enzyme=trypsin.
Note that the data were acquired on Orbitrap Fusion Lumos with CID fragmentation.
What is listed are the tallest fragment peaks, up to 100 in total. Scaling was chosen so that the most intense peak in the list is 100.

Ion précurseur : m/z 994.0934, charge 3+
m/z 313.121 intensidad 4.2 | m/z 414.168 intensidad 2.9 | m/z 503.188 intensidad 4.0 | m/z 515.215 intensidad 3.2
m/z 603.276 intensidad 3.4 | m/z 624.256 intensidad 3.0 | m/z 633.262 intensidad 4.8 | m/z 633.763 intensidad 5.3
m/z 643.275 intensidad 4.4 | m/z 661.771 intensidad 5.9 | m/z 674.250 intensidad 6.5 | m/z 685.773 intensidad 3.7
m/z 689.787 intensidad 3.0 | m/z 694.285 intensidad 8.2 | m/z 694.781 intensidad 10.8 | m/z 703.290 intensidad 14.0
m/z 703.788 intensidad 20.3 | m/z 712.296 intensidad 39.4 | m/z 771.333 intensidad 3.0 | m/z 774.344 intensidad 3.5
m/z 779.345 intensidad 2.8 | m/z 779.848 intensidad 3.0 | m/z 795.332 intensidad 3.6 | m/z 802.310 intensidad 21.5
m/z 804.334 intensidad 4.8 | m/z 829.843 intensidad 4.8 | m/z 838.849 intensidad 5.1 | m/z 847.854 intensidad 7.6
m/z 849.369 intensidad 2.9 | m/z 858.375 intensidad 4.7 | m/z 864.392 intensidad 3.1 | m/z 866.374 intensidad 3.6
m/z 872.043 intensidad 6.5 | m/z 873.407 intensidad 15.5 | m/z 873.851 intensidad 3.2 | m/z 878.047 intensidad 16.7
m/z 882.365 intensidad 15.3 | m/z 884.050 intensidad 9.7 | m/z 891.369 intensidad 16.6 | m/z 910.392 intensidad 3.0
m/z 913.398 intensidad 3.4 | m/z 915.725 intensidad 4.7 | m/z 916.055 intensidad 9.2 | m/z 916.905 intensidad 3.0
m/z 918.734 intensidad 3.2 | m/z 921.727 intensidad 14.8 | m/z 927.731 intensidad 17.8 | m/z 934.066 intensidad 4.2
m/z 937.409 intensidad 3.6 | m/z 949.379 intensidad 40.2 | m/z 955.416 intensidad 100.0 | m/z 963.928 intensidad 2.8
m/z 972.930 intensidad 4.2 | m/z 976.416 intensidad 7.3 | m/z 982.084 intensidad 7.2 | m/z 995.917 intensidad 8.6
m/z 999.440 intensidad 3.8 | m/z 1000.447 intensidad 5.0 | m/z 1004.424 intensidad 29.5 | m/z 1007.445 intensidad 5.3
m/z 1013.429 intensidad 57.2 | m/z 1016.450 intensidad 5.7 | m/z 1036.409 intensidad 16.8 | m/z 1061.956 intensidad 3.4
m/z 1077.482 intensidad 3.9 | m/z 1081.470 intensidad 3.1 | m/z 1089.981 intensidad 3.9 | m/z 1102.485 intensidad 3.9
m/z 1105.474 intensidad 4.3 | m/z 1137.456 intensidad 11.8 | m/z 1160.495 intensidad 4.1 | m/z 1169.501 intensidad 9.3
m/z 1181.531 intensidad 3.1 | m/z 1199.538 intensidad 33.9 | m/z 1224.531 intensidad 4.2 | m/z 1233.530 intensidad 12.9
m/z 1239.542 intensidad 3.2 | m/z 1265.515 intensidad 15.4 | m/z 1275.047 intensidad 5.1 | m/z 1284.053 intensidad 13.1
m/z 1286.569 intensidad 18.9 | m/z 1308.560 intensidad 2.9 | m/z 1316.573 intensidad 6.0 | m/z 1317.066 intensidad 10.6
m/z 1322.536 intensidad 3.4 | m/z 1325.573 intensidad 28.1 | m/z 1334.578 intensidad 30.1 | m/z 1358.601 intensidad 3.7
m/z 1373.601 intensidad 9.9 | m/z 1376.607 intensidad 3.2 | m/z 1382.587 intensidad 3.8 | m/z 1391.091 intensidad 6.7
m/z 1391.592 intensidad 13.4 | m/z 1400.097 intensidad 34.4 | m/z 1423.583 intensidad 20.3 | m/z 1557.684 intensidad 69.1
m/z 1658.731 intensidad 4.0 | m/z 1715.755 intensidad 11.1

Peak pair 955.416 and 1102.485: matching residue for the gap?
Delta = 147.069; match: phenylalanine (F) (residue mass 147.068).

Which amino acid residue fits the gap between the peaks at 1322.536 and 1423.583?
With a residue mass of 101.048, threonine (T) matches the gap of 101.047.

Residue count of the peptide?
27 residues long.

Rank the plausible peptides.
- HDSYGNQFSTQGTPSSSPFPSQQTTMY (99%)

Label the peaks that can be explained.
313.121 → y2
414.168 → y3
515.215 → y4
643.275 → y5
771.333 → y6
955.416 → y8
1102.485 → y9
1199.538 → y10
1286.569 → y11
1373.601 → y12
1557.684 → y14
1658.731 → y15
1715.755 → y16
503.188 → b4
674.250 → b6
802.310 → b7
949.379 → b8
1036.409 → b9
1137.456 → b10
1265.515 → b11
633.262 → b11^2
1322.536 → b12
661.771 → b12^2
1423.583 → b13
712.296 → b13^2
804.334 → b15^2
847.854 → b16^2
891.369 → b17^2
1013.429 → b19^2
1061.956 → b20^2
1105.474 → b21^2
1169.501 → b22^2
1233.530 → b23^2
1284.053 → b24^2
1334.578 → b25^2
1400.097 → b26^2
937.409 → y8-H2O
1181.531 → y10-H2O
624.256 → b11-H2O^2
703.290 → b13-H2O^2
703.788 → b13-NH3^2
795.332 → b15-H2O^2
838.849 → b16-H2O^2
882.365 → b17-H2O^2
1004.424 → b19-H2O^2
1160.495 → b22-H2O^2
1224.531 → b23-H2O^2
1275.047 → b24-H2O^2
1325.573 → b25-H2O^2
1391.091 → b26-H2O^2
1391.592 → b26-NH3^2
603.276 → int(PSSSPF)
633.763 → b11^2 M+1

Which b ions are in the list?
b4, b6, b7, b8, b9, b10, b11, b12, b13, b15, b16, b17, b19, b20, b21, b22, b23, b24, b25 and b26.